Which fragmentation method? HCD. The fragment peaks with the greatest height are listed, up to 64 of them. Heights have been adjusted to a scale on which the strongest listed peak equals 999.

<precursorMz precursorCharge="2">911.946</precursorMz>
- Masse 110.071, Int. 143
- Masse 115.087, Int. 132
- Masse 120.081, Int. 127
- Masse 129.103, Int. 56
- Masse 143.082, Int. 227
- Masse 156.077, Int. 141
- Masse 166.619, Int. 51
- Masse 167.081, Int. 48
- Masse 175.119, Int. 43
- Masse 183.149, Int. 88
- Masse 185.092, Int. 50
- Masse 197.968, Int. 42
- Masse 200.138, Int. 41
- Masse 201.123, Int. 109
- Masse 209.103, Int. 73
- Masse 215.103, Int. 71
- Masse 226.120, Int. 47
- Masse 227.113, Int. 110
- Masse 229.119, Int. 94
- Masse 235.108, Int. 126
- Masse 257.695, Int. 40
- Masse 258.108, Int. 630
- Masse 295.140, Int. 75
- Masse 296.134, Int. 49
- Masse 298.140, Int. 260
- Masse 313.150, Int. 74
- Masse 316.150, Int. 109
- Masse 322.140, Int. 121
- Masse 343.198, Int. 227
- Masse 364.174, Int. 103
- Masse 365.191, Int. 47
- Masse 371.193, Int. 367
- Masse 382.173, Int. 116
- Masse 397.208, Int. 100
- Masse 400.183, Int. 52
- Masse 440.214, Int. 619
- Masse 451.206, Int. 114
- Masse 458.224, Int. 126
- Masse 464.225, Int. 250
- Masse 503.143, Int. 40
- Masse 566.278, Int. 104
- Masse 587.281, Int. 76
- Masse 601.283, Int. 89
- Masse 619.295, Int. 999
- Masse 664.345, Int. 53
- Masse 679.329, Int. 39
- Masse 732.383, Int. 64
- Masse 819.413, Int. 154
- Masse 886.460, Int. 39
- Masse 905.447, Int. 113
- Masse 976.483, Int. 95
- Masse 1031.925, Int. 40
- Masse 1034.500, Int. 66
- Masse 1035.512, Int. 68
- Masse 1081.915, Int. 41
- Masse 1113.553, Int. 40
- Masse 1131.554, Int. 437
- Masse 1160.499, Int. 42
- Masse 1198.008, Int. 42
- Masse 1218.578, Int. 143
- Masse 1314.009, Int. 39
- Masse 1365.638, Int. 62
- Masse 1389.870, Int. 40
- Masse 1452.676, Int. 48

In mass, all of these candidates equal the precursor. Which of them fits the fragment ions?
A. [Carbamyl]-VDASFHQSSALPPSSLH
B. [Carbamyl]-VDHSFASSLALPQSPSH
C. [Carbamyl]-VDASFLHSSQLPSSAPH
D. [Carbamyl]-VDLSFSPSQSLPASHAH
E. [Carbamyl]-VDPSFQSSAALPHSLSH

Answer D: [Carbamyl]-VDLSFSPSQSLPASHAH.

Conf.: 99%
Peak identities: y1 at 156.077, y2 at 227.113, y3 at 364.174, y4 at 451.206, y6 at 619.295, y7 at 732.383, y8 at 819.413, y10 at 1034.500, y11 at 1131.554, y11^2 at 566.278, y12 at 1218.578, y13 at 1365.638, y14 at 1452.676, b1 at 143.082, b2 at 258.108, b3 at 371.193, b4 at 458.224, y2-H2O at 209.103, y6-H2O at 601.283, y11-H2O at 1113.553, b4-H2O at 440.214, b5-H2O at 587.281, a1 at 115.087, a3 at 343.198, int(SP-H2O) at 167.081, int(SP) at 185.092, int(LS) at 201.123, int(DL) at 229.119, int(SF) at 235.108, int(PSQ-H2O) at 295.140, int(ASH) at 296.134, int(DLS-H2O) at 298.140, int(PSQ) at 313.150, int(DLS) at 316.150, int(SFS) at 322.140, int(SPSQ) at 400.183, int(PASHA) at 464.225, Imm-H at 110.071, Imm-F at 120.081, y10 isotope at 1035.512